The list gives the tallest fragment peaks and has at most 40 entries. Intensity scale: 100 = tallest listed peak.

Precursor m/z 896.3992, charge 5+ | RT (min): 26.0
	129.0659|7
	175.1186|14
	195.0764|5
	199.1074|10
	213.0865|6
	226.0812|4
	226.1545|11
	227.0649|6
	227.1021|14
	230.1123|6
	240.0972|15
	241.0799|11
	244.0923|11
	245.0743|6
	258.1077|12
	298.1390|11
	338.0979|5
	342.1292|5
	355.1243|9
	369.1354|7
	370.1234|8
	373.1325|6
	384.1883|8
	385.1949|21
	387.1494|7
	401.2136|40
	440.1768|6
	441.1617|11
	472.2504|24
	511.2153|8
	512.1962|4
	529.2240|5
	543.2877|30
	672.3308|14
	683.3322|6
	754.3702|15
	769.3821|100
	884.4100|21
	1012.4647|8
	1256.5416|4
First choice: QEEAAPKQEEAAPKQEQEREQGSEQEEQDEQDPEAAPER
Confidence: probable
Modified residues: none
Formula: C180H281N55O79
Calculated monoisotopic mass: 4476.9662 Da
Error: -1.5 ppm
Bond coverage: 13 of 38
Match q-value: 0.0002
Peak assignments: {"175.12": "y1", "199.11": "internal-PE-CO", "213.09": "internal-DP", "226.15": "internal-PK", "227.06": "internal-DE-H2O", "227.10": "internal-PE", "230.11": "a2", "240.10": "b2-H2O", "241.08": "b2-NH3", "244.09": "internal-QD", "245.07": "internal-DE", "258.11": "b2", "298.14": "internal-PEA", "342.13": "internal-DPE", "355.12": "internal-EQD-H2O", "369.14": "b3-H2O", "370.12": "b3-NH3", "373.13": "internal-EQD", "384.19": "y3-NH3", "385.19": "y7²⁺", "387.15": "b3", "401.21": "y3", "440.18": "b4-H2O", "441.16": "b4-NH3", "472.25": "y4", "511.22": "b5-H2O", "512.20": "b5-NH3", "529.22": "b5", "543.29": "y5", "672.33": "y6", "683.33": "internal-PKQEEA", "754.37": "b7", "769.38": "y7", "884.41": "y8", "1012.46": "y9", "1256.54": "y11"}

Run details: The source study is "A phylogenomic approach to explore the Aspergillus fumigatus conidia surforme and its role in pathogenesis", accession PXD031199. Conditions of this sample: material: conidial surface peptides (trypsin shaving); medium: potato dextrose agar. The protein sample was treated with trypsin for digestion. The spectra were recorded on Q Exactive HF.